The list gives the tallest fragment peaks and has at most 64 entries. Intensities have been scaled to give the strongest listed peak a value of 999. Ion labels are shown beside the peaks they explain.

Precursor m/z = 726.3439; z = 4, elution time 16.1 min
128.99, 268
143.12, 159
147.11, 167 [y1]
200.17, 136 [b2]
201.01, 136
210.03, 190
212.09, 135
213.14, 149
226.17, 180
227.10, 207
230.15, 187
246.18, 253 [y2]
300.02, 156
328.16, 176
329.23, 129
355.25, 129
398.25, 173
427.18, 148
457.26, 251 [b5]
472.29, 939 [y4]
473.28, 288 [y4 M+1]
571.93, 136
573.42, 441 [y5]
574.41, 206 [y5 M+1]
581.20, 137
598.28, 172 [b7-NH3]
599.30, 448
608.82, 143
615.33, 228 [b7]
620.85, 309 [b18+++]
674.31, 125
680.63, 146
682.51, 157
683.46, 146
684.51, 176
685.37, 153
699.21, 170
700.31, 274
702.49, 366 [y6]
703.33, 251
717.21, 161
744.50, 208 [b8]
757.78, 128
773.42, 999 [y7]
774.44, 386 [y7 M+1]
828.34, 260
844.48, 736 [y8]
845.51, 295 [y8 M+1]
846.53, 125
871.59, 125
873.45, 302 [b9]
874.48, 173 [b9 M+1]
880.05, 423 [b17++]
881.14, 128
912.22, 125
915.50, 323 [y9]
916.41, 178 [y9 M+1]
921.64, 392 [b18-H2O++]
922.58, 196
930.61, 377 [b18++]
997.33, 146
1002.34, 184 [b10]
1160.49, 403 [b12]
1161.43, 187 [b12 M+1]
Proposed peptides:
1) KAEGAGTEEEGTPKEN(deam)ETQAAAETPEVK (good)
Chemical formula: C119H192N32O52 | Monoisotopic mass: 2901.3363 Da | Matched intensity: 59% | Backbone bonds with an ion: 17 of 27 | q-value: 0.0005 | From protein: Brain abundant membrane attached signal protein 1 (BASP1, A0A8D0PSH7) | Residues: 25-52 | Protein's organism: Sus scrofa

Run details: The sample originates from Sus scrofa domesticus. Sample details: strain: Yorkshire; material: seminal plasma extracellular vesicles; extract: ultracentrifugation-isolated vesicles, urea lysis, FASP trypsin digest. Enzyme: trypsin. Note that the data were acquired on Orbitrap Fusion with HCD fragmentation. Fragment masses are of low resolution, good to about 0.5 m/z.